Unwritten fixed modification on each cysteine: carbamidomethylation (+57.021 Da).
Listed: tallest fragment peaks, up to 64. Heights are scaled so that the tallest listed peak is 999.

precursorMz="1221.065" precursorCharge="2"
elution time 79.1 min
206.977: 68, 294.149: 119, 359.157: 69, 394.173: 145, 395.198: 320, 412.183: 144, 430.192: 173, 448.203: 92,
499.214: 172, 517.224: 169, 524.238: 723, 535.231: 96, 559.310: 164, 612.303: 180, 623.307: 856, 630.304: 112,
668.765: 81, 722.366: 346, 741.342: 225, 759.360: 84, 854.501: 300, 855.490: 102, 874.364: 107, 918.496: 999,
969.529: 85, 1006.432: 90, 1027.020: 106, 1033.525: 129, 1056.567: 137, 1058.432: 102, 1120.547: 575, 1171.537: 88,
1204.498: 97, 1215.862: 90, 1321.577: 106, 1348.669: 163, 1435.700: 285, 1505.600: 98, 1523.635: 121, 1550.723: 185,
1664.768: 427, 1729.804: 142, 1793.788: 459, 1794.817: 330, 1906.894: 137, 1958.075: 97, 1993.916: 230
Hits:
#1 STTSASLENDSEVSDPVVVETM[Oxidation]K (almost certain, 99%)
Elemental formula: C99H165N25O44S
Bonds covered: 13 of 22
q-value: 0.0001
Protein match: Cell division control protein 73 (CDC73, Q06697)
Position in protein: 147-169
Residues whose order the peaks leave open: S1-A5, L7-E8, E12-V13, P16-V18, M22-K23
Peak identities: 294.149 [y2], 359.157 [b4-H2O], 395.198 [y3], 430.192 [b5-H2O], 448.203 [b5], 517.224 [b6-H2O], 524.238 [y4], 535.231 [b6], 559.310 [y5-CH4SO], 623.307 [y5], 630.304 [b7-H2O], 854.501 [y8-CH4SO], 918.496 [y8], 969.529 [y9-CH4SO], 1006.432 [b10], 1033.525 [y9], 1120.547 [y10], 1204.498 [b12-H2O], 1321.577 [b13], 1348.669 [y12], 1435.700 [y13], 1523.635 [b15], 1550.723 [y14], 1664.768 [y15], 1729.804 [y16-CH4SO], 1906.894 [y17], 1993.916 [y18]

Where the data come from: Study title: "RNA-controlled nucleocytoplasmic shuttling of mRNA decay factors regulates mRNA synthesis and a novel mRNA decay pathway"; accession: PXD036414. Origin (species): Saccharomyces cerevisiae. Conditions of this sample: treatment: anti-FLAG pull-down (bait Xrn1-FLAG); extract: SDS-PAGE in-gel tryptic digest. Cleaved with trypsin. Acquired on Q Exactive with HCD.